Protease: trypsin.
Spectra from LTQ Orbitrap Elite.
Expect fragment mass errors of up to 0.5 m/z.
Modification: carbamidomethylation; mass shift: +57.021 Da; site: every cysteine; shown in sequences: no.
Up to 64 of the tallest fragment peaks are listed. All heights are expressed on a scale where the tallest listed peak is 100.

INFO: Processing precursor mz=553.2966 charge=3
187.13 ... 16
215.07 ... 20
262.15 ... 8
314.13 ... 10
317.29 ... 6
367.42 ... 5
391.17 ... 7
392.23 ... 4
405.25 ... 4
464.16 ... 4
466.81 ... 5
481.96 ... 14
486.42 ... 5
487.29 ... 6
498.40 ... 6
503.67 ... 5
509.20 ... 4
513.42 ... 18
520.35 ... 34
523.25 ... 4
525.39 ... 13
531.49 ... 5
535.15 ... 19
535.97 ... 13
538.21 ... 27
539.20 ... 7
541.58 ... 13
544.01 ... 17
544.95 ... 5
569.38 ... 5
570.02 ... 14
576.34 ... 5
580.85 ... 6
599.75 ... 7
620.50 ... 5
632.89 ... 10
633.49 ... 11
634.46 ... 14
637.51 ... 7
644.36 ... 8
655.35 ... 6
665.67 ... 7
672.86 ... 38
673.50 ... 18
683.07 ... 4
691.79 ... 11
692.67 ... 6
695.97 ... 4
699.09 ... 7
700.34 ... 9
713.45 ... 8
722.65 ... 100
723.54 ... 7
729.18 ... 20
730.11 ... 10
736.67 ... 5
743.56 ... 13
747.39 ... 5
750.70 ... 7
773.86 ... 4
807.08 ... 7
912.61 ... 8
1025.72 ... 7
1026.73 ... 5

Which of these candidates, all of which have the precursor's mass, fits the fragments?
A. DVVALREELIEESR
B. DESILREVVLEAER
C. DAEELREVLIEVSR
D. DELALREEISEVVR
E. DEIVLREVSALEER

DVVALREELIEESR, listed as A. Matching the b and y ions to the spectrum gives 19 for A, 0 for B, 4 for C, 3 for D and 3 for E.

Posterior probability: 99%
Peaks accounted for:
262.15 y2
391.17 y3
520.35 y4
633.49 y5
580.85 y9(2+)
672.86 y11(2+)
722.65 y12(2+)
481.96 y12(3+)
215.07 b2
314.13 b3
498.40 b5
912.61 b8
1025.72 b9
513.42 b9(2+)
570.02 b10(2+)
634.46 b11(2+)
699.09 b12(2+)
713.45 y12-18(2+)
187.13 a2
1026.73 b9 13C